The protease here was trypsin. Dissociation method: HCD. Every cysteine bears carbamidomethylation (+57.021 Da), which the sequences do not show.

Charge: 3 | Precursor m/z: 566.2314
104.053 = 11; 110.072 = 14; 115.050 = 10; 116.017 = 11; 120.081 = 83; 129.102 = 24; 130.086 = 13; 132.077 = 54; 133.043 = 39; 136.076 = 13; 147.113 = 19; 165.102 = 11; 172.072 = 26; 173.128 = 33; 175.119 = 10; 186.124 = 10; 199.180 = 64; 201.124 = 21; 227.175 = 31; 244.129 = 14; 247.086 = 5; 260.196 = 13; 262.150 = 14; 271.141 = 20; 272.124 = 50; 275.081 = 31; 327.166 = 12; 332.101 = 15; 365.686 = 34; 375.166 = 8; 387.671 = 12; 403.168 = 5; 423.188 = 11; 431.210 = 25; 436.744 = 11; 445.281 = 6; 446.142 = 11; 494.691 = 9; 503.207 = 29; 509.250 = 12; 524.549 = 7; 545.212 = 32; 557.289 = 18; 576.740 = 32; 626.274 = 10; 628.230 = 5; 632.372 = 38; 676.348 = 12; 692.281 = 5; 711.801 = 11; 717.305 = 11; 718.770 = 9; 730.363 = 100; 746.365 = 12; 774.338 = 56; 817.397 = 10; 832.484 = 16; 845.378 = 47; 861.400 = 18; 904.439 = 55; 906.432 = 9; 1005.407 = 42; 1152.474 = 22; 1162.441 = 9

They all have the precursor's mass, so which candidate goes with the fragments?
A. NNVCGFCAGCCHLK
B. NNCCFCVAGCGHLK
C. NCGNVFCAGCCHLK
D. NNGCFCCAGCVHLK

Result: C, NCGNVFCAGCCHLK.

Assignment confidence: very high, 99%
Fragment annotation:
immonium H	110.072
immonium F	120.081
y1-H2O	129.102
y1-NH3	130.086
immonium C(cam)	133.043
y1	147.113
a2	247.086
y2	260.196
internal-GNV	271.141
b2	275.081
b3	332.101
y6^2+	387.671
y7^2+	423.188
b4	446.142
y8-NH3^2+	494.691
y8^2+	503.207
b5	545.212
y4	557.289
y9^2+	576.740
y10^2+	626.274
b6	692.281
y12^2+	711.801
y5	717.305
y6	774.338
y7	845.378
y8	1005.407
y9	1152.474